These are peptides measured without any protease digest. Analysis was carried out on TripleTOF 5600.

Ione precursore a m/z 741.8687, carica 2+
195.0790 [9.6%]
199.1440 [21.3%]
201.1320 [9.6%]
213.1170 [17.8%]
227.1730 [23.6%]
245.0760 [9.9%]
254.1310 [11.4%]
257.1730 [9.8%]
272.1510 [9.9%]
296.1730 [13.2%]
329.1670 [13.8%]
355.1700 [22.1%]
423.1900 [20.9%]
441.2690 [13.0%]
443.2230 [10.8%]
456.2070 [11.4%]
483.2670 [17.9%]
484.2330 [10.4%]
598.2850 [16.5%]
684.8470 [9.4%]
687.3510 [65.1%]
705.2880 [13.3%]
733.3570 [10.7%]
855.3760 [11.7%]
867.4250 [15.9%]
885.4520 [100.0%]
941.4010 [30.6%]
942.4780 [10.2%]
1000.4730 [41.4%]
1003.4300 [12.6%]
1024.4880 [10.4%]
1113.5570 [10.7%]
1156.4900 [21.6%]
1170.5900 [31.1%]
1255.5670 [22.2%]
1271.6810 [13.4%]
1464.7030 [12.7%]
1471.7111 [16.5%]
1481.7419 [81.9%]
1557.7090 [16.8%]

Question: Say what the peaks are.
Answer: 885.45: y7, 687.35: y5, 1000.47: y8, 1170.59: y10, 483.27: b5, 598.29: b6, 867.43: y7-H2O, 456.21: int(TPEQ), 443.22: y7++, 733.36: precursor-NH3++, 1113.56: y9, 195.08: b2-NH3, 684.85: y12++

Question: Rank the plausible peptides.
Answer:
* NPTGIDPTPEQWK, secure, 99%

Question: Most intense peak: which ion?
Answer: m/z: 885.4520 | Ion: y7 | Description: the last 7 residues (PTPEQWK), charge 1+